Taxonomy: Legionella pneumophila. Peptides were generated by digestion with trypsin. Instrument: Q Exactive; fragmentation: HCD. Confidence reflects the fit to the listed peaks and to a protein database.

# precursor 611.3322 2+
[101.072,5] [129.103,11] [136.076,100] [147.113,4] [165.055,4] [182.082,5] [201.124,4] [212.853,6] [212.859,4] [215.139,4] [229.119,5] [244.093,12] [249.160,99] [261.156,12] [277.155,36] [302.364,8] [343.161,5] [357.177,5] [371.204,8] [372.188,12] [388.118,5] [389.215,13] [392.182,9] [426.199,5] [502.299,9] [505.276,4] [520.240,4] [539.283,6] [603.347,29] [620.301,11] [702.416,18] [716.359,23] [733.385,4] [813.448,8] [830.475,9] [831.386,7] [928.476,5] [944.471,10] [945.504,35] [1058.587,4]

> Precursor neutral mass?
1220.650 Da, i.e. (m/z − 1.00728) × 2.

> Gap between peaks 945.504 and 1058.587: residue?
Observed 113.083, residue mass 113.084, matched to leucine or isoleucine (L/I).

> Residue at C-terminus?
Lysine [K].

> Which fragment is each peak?
  147.11 y1+
  261.16 y2+
  389.22 y3+
  502.30 y4+
  603.35 y5+
  702.42 y6+
  830.48 y7+
  945.50 y8+
  1058.59 y9+
  277.16 b2+
  392.18 b3+
  520.24 b4+
  129.10 y1-H2O+
  371.20 y3-H2O+
  372.19 y3-NH3+
  813.45 y7-NH3+
  928.48 y8-NH3+
  944.47 b8-NH3+
  249.16 a2+
  201.12 internal-VT
  215.14 internal-TI
  229.12 internal-LD
  244.09 internal-DQ
  343.16 internal-DQV
  357.18 internal-LDQ
  101.07 immonium Q
  136.08 immonium Y

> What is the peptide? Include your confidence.
YLDQVTIQNK
Posterior probability: 0.99

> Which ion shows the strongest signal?
m/z: 136.076 | Ion: immonium Y | Description: the immonium ion of tyrosine

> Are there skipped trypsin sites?
No, none.